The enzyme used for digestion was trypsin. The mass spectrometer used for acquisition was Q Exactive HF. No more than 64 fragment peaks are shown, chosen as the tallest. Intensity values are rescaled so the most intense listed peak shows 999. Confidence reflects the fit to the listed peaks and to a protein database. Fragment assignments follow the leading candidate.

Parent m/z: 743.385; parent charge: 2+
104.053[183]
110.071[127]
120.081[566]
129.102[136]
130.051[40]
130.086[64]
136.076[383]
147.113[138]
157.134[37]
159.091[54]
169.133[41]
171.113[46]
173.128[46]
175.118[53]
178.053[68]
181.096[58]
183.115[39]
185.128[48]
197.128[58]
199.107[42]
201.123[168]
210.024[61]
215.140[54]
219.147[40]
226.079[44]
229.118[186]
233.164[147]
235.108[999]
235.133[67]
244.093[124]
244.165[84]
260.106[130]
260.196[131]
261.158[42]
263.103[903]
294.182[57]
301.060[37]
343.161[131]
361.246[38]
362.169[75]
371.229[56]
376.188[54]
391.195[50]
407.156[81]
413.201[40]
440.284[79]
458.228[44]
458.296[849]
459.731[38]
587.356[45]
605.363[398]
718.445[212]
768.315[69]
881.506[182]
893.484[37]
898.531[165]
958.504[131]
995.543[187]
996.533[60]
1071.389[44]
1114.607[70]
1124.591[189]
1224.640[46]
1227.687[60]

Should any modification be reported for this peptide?
Negative.

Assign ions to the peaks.
147.113 -> y1+, 260.196 -> y2+, 361.246 -> y3+, 458.296 -> y4+, 605.363 -> y5+, 718.445 -> y6+, 881.506 -> y7+, 995.543 -> y8+, 1124.591 -> y9+, 263.103 -> b2+, 362.169 -> b3+, 768.315 -> b6+, 129.102 -> y1-H2O+, 130.086 -> y1-NH3+, 440.284 -> y4-H2O+, 587.356 -> y5-H2O+, 235.108 -> a2+, 171.113 -> PT-CO internal, 181.096 -> PT-H2O internal, 197.128 -> TL-H2O internal, 199.107 -> PT internal, 201.123 -> VE-CO internal, 215.140 -> TL internal, 226.079 -> EN-H2O internal, 229.118 -> VE internal, 233.164 -> IF-CO internal, 244.093 -> EN internal, 261.158 -> IF internal, 343.161 -> VEN internal, 376.188 -> FVE internal, 391.195 -> NYI internal, 407.156 -> ENY internal, 120.081 -> F immonium, 136.076 -> Y immonium

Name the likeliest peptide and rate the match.
DFVENYIFPTLK
Confidence in the match: 99%
Next best: none in contention

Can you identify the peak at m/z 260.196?
m/z 260.196 is labelled y2+, which refers to the last 2 residues (LK), charge 1+.

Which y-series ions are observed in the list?
y1, y2, y3, y4, y5, y6, y7, y8 and y9.

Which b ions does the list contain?
b2, b3 and b6.

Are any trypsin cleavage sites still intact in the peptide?
The peptide contains none.